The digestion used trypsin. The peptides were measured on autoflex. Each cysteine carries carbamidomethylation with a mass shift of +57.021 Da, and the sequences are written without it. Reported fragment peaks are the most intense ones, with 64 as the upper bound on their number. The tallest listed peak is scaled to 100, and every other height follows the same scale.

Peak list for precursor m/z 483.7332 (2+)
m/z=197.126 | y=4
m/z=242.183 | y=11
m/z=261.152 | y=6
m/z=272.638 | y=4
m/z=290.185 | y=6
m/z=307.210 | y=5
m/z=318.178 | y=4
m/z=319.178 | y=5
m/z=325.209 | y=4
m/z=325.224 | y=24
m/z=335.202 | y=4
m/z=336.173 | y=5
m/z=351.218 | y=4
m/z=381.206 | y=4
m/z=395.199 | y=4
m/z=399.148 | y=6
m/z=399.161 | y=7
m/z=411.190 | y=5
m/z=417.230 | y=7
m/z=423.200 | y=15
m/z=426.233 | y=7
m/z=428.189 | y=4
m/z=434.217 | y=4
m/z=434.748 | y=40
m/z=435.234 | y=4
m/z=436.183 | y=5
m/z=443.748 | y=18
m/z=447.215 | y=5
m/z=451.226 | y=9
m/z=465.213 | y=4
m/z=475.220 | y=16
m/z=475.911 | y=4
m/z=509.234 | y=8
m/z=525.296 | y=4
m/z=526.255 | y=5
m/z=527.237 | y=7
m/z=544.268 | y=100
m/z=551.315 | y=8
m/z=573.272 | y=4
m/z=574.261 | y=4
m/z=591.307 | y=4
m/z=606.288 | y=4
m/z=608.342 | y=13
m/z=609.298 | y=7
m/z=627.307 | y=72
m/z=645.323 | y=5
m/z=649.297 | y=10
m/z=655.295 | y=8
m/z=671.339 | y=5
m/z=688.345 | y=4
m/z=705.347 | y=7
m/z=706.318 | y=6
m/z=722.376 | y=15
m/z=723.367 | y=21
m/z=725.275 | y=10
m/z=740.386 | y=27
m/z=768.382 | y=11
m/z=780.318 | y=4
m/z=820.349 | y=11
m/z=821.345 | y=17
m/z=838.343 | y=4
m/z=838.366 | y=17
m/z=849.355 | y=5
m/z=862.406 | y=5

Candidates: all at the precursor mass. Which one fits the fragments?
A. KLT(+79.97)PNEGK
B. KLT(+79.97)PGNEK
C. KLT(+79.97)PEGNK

C, that is, KLT(+79.97)PEGNK.

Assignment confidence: near certain, 99%
Peak labels:
| m/z | ion |
|---|---|
| 544.268 | y5 |
| 627.307 | y6-H3PO4 |
| 434.748 | prec-H3PO4 2+ |
| 740.386 | y7-H3PO4 |
| 325.224 | b3-H3PO4 |
| 838.366 | y7 |
| 821.345 | y7-NH3 |
| 475.220 | prec-NH3 2+ |
| 722.376 | b7-H3PO4 |
| 423.200 | b3 |
| 608.342 | b6-H3PO4 |
| 242.183 | b2 |
| 820.349 | b7 |
| 649.297 | b5 |
| 725.275 | y6 |
| 551.315 | b5-H3PO4 |
| 527.237 | y5-NH3 |
| 706.318 | b6 |
| 261.152 | y2 |
| 526.255 | y5-H2O |
| 447.215 | y4 |
| 272.638 | y5 2+ |
| 395.199 | a3 |
| 318.178 | y3 |